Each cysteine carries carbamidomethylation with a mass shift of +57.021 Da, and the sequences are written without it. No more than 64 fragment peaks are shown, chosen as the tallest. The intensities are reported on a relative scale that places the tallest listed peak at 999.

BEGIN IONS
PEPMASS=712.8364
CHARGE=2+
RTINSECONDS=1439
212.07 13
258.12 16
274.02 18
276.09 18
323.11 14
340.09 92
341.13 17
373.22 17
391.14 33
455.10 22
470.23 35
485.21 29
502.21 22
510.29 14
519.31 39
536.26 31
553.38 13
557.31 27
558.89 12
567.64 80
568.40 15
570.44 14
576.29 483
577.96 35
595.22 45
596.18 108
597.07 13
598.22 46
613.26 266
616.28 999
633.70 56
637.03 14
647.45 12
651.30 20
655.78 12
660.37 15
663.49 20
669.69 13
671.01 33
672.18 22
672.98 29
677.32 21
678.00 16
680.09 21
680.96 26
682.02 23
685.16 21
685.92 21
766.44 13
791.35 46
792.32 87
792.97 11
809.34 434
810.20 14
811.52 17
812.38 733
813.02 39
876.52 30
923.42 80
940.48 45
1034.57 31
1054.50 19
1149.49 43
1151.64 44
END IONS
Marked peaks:
y5: 616.28
y7: 812.38
y10(2+): 576.29
b8: 809.34
b6: 613.26
b6-NH3: 596.18
b8-NH3: 792.32
y8-NH3: 923.42
y11(2+): 633.70
y5-H2O: 598.22
b8-H2O: 791.35
y8: 940.48
b6-H2O: 595.22
y10: 1151.64
b11: 1149.49
y4: 519.31
y3: 391.14
b10: 1034.57
b5: 485.21
y4-NH3: 502.21
b8 isotope: 810.20
b6-NH3 isotope: 597.07
Matches: {"TGDPNQPVPQDT[Formyl]K": "90%"}
Modifications: formylation on T12; Precursor error: +0.2 ppm; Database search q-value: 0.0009; Precursor neutral mass: 1423.658 Da; Order not fixed by the main ion series: T1-G2, P4-N5, P7-V8, T12-K13

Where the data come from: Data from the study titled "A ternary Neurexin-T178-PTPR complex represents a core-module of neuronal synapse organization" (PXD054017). The study's record names Mus musculus and Rattus norvegicus. Cleaved with trypsin. Low-resolution MS/MS; allow 0.5 m/z on fragment masses.